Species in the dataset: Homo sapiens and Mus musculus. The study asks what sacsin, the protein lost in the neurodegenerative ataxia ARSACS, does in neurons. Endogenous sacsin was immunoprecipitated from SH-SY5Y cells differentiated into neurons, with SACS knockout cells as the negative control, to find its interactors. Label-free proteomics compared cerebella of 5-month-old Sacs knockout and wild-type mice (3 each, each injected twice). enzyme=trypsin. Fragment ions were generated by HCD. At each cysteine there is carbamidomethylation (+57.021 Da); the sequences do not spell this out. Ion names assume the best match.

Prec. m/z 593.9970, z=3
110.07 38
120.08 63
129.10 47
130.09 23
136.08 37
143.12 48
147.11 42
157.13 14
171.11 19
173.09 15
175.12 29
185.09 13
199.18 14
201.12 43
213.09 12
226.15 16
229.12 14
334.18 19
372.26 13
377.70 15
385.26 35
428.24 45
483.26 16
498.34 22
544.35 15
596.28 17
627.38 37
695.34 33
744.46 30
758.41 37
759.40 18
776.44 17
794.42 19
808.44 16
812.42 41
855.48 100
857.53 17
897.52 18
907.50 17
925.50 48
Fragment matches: 175.12 -> y1 +R, 385.26 -> y3 +PI, 498.34 -> y4 +L, 627.38 -> y5 +E, 758.41 -> y6 +M, 855.48 -> y7 +P, 428.24 -> y7++, 776.44 -> y13++, 229.12 -> b2 +EV, 812.42 -> b7, 925.50 -> b8 +L, 596.28 -> b5-H2O, 695.34 -> b6-H2O, 794.42 -> b7-H2O, 907.50 -> b8-H2O, 201.12 -> a2, 897.52 -> a8
First choice: EVDNRVVLPMELPIR
Posterior probability: 99%
Mods: none; Elemental formula: C78H134N22O23S; Explained intensity: 51%; Backbone bonds with an ion: 8 of 14; Observed mass: 1778.969 Da; Peptide ends: one end was not made by the enzyme; Order taken from the database: E1-V2, D3-V7, P13-I14